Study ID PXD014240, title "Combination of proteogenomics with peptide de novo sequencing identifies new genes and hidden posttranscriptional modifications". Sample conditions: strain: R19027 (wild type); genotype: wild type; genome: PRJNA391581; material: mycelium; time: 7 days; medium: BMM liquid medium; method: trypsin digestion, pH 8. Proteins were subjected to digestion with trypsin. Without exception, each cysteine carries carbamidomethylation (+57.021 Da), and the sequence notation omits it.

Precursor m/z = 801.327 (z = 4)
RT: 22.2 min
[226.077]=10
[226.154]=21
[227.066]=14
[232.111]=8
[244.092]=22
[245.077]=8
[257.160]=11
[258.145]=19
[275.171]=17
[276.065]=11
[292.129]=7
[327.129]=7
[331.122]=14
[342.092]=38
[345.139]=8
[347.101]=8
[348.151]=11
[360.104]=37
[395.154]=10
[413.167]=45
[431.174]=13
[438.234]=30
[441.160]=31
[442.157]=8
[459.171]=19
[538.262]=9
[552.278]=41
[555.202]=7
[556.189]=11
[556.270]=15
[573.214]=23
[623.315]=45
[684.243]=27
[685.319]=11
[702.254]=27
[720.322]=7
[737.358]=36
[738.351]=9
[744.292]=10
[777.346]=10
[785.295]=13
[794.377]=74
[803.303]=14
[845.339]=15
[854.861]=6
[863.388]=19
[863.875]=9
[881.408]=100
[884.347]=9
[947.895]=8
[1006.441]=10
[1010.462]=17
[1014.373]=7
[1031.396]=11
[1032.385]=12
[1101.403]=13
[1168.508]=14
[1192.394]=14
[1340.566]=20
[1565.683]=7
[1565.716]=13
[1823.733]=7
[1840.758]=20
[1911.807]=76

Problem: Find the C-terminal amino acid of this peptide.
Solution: Lysine [K].

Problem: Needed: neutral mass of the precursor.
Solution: It is 3201.279 Da, since (m/z − 1.00728) × 4 gives that value.

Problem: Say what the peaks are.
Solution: y2 275.171, y3 438.234, y4 552.278, y5 623.315, y6 737.358, y7 794.377, y8 881.408, y9 1010.462, y11 1168.508, y13 1340.566, y15 1565.716, y17 1840.758, y18 1911.807, b2 245.077, b3 360.104, b4 459.171, b5 573.214, b6 702.254, b7 803.303, b9 1032.385, b10 1192.394, y2-H2O 257.160, y2-NH3 258.145, y6-NH3 720.322, y7-NH3 777.346, y16-NH3++ 854.861, y17-NH3 1823.733, y18-NH3++ 947.895, b2-H2O 227.066, b3-H2O 342.092, b4-H2O 441.160, b5-H2O 555.202, b5-NH3 556.189, b6-H2O 684.243, b7-H2O 785.295, b9-H2O 1014.373, a4 431.174, int PK 226.154, int NE 244.092, int DC 276.065, int YQ 292.129, int NET-H2O 327.129, int TND 331.122, int NET 345.139, int ADC 347.101, int PKGDGT 556.270

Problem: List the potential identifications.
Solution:
* EDDVNETNDCVADCPKGDGTESGNANYQK	very high

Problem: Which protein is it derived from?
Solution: Uncharacterized protein (SMACR_04854, A0A8S9A155), residues 62 to 90.

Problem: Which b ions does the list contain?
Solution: b2, b3, b4, b5, b6, b7, b9 and b10.

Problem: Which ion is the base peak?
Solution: m/z 881.408, ion y8, the last 8 residues (SGNANYQK), charge 1+.